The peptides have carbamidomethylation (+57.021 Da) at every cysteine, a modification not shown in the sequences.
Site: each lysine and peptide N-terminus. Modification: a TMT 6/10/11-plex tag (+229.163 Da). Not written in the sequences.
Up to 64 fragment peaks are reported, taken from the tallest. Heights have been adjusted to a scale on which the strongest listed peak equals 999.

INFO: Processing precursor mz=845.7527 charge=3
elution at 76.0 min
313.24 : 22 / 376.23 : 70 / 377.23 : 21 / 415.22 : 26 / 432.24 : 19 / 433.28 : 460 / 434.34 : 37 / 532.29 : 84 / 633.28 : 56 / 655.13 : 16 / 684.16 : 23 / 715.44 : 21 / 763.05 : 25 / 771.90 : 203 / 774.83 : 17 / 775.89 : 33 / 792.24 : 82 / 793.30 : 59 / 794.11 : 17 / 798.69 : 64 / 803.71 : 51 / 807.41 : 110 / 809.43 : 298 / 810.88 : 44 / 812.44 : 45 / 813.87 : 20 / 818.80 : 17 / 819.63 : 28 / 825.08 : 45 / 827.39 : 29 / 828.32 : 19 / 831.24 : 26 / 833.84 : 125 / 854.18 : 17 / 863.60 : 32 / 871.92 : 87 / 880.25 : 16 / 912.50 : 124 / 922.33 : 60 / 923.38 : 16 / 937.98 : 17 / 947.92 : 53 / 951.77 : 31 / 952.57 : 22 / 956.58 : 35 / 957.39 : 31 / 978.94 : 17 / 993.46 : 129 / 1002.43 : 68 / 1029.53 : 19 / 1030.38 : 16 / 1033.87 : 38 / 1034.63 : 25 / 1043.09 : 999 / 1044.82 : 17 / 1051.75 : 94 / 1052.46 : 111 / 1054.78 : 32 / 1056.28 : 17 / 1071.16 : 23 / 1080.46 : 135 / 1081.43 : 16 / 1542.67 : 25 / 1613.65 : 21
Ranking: {"FDYSGIGSSDGNLAECTVGK": "99%"}
Mods: only the fixed ones
Chemical formula: C103[13C]8H173N25[15N]2O38S
Error: -0.1 ppm
Intensity explained: 64%
Cleavages seen: 9 of 19
Taxon: Mus musculus
Precursor neutral mass: 2534.236 Da
Fragment ions:
ion	m/z
y1	376.23
y2	433.28
y3	532.29
y4	633.28
y6	922.33
y7	993.46
y14^2+	812.44
b6	912.50
b12^2+	715.44
b13	1542.67
b13^2+	771.90
b14	1613.65
b14^2+	807.41
b15^2+	871.92
b16^2+	951.77
b17^2+	1002.43
b18^2+	1052.46
y2-18	415.22
b18-18^2+	1043.09
b19^2+ or y19^2+	1080.46
y2 13C	434.34
y6 13C	923.38

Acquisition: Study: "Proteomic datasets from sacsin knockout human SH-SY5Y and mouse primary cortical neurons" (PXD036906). Species of origin: Mus musculus. Peptides were produced with trypsin as the protease. Fragmentation: CID. Fragments were measured at unit resolution, so match them within 0.5 m/z.